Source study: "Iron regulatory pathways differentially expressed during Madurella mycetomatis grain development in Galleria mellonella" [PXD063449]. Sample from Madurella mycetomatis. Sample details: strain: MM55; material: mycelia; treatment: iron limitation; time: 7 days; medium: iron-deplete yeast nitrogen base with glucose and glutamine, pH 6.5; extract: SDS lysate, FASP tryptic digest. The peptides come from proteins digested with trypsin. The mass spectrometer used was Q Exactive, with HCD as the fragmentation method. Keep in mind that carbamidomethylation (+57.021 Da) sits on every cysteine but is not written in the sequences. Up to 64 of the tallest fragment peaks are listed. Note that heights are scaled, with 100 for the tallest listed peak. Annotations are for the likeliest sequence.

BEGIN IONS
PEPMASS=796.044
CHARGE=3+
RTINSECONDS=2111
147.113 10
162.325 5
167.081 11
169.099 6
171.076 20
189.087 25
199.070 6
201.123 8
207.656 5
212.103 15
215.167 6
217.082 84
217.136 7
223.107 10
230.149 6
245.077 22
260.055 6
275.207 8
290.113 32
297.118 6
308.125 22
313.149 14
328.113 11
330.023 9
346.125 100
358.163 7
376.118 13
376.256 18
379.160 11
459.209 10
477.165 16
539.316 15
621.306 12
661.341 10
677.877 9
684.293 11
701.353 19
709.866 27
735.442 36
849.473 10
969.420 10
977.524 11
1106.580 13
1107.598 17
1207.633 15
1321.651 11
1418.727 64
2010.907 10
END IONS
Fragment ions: y1 +K at 147.11, y2 +K at 275.21, y3 +T at 376.26, y4 +Y at 539.32, y6 +PV at 735.44, y7 +N at 849.47, y9 +EQ at 1106.58, y10 +T at 1207.63, y11 2+ +N at 661.34, y12 +P at 1418.73, y12 2+ at 709.87, b2 +TD at 217.08, b3 +E at 346.13, b4 +M at 477.17, y12-NH3 2+ at 701.35, b2-H2O at 199.07, b3-H2O at 328.11, a2 at 189.09, internal AP at 169.10, internal PN at 212.10, internal TK at 230.15, internal DE at 245.08, internal GSY-H2O at 290.11, internal GSY at 308.13, internal PNT at 313.15, internal DEM at 376.12, internal GSYA at 379.16, internal PNTEQN at 684.29
Hits:
1. TDEMIGSYAPNTEQNPVYTKK (prob. 0.99)
Mods: none
Molecular formula: C103H160N26O37S
Organism: Madurella mycetomatis
Order not shown by the fragments: T1-D2, I5-A9, E13-Q14, P16-V17